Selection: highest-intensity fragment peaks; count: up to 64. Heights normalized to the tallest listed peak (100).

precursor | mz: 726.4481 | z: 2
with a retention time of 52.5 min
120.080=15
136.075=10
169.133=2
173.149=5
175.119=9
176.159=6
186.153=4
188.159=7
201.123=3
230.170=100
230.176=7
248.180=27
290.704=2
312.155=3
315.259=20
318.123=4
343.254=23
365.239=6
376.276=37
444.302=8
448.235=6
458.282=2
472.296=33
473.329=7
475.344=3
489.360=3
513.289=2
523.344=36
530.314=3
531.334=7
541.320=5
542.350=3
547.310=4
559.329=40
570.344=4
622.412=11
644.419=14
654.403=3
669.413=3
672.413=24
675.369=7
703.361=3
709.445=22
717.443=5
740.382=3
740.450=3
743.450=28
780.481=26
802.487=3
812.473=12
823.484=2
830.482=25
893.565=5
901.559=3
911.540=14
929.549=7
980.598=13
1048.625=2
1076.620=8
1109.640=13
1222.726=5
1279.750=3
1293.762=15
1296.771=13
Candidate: (tmt)-LESIASVFK(tmt) [99%]
Share of listed intensity explained: 75% | Cleavages seen: 8 of 8 | Residues the ladder does not order: none
Peak identities: F immonium at 120.080, SI internal at 201.123, cleaved tag at 230.170, a(1)+ at 315.259, b(1)+ at 343.254, y(1)+ at 376.276, a(2)+ at 444.302, b(2)+ at 472.296, y(2)+ at 523.344, a(3)+ at 531.334, b(3)-H2O+ at 541.320, b(3)+ at 559.329, y(3)+ at 622.412, a(4)+ at 644.419, b(4)-H2O+ at 654.403, b(4)+ at 672.413, y(4)+ at 709.445, precursor-H2O++ at 717.443, b(5)+ at 743.450, y(5)+ at 780.481, a(6)+ at 802.487, b(6)-H2O+ at 812.473, b(6)+ at 830.482, y(6)+ at 893.565, a(7)+ at 901.559, b(7)-H2O+ at 911.540, b(7)+ at 929.549, y(7)+ at 980.598, a(8)+ at 1048.625, b(8)+ at 1076.620, y(8)+ at 1109.640

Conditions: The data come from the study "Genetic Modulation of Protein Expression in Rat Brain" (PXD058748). Taxonomy: Rattus norvegicus. Sample conditions: material: whole brain. Proteins were cut into peptides with trypsin. Acquired on Orbitrap Fusion with HCD.